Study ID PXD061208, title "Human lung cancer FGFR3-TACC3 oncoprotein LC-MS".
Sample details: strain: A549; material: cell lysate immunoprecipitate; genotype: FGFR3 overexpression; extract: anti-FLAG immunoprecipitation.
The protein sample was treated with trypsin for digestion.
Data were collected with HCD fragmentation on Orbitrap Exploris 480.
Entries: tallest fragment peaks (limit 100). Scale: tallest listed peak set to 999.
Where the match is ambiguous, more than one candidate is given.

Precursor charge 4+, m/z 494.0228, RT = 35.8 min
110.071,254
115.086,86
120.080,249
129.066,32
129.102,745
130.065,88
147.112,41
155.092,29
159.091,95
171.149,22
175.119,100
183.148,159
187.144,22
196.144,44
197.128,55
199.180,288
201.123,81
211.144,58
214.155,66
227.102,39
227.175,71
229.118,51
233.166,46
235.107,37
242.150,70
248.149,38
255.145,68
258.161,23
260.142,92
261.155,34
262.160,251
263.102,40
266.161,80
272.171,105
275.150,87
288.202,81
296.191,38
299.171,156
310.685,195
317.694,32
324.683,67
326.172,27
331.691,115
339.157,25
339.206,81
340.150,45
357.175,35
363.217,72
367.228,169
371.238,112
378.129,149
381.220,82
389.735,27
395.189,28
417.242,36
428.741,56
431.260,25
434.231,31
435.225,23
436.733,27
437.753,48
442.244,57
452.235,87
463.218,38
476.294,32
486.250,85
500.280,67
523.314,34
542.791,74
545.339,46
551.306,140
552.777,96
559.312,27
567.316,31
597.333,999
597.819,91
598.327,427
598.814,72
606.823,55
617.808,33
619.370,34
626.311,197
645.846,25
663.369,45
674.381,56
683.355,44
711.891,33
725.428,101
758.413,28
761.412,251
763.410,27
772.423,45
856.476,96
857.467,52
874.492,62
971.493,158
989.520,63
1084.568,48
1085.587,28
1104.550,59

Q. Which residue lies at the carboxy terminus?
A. Arginine, i.e. R.

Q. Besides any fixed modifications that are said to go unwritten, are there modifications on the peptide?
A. No, none to report.

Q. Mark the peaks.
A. 110.07 (Imm-H) | 159.09 (Imm-W) | 175.12 (y1) | 248.15 (b2-H2O) | 255.15 (y2-NH3) | 266.16 (b2) | 272.17 (y2) | 299.17 (y5²⁺) | 324.68 (b5²⁺) | 326.17 (internal PEV) | 357.18 (internal QID) | 363.22 (y6²⁺) | 371.24 (y3) | 381.22 (b6²⁺) | 428.74 (y7²⁺) | 434.23 (b3-H2O) | 452.24 (b3) | 486.25 (y8²⁺) | 500.28 (y4) | 523.31 (a4) | 542.79 (y9²⁺) | 551.31 (b4) | 559.31 (b9²⁺) | 597.33 (y5) | 597.82 (y10-H2O²⁺) | 606.82 (y10²⁺) | 663.37 (y11²⁺) | 711.89 (y12²⁺) | 725.43 (y6) | 856.48 (y7) | 971.49 (y8) | 1084.57 (y9)

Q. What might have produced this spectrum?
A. HKWVPLQIDMKPEVPR - 99%

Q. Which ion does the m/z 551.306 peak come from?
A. At m/z 551.306: b4, corresponding to the first 4 residues (HKWV), charge 1+.